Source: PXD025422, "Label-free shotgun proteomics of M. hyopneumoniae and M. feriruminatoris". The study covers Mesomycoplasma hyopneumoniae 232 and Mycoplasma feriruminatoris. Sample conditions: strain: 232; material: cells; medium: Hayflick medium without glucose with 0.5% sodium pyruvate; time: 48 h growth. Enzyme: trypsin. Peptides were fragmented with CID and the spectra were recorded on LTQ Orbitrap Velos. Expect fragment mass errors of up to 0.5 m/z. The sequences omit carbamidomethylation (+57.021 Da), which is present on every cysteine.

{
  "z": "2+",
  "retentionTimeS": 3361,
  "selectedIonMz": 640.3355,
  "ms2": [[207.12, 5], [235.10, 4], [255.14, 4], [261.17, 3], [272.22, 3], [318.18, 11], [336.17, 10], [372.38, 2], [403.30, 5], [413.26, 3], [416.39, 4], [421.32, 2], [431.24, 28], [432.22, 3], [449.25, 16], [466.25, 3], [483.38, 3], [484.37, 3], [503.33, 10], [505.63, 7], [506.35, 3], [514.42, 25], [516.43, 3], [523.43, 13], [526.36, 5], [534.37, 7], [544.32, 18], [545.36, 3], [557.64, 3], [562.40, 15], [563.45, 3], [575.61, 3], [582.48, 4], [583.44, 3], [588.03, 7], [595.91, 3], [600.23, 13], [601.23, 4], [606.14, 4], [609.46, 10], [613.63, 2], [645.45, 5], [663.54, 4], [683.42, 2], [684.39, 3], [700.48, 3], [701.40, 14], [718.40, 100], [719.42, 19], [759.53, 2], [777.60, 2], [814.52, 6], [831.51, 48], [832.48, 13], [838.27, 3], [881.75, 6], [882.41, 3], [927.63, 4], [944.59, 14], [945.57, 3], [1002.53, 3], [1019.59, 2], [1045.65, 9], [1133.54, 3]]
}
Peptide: SFTLITNNQNK - 99%
PTMs: none
Elemental formula: C55H90N16O19
Theoretical neutral mass: 1278.6568 Da
Mass error: -0.3 ppm
Share of listed intensity explained: 79%
Backbone bonds with an ion: 8 of 10
Protein's organism: Mesomycoplasma hyopneumoniae
Measured neutral mass: 1278.656 Da
Order taken from the database: S1-F2, N8-Q9
Identified fragments:
mz,ion
207.12,a2
235.10,b2
261.17,y2
318.18,b3-H2O
336.17,b3
416.39,y7++
421.32,a4
431.24,b4-H2O
432.22,b4-H2O 13C
449.25,b4
503.33,y4
514.42,y9-H2O++
523.43,y9++
534.37,a5
544.32,b5-H2O
545.36,b5-H2O 13C
562.40,b5
563.45,b5 13C
645.45,b6-H2O
663.54,b6
700.48,y6-H2O
701.40,y6-NH3
718.40,y6
719.42,y6 13C
759.53,b7-H2O
777.60,b7
814.52,y7-NH3
831.51,y7
832.48,y7 13C
927.63,y8-NH3
944.59,y8
945.57,y8 13C
1002.53,b9-NH3
1019.59,b9
1045.65,y9
1133.54,b10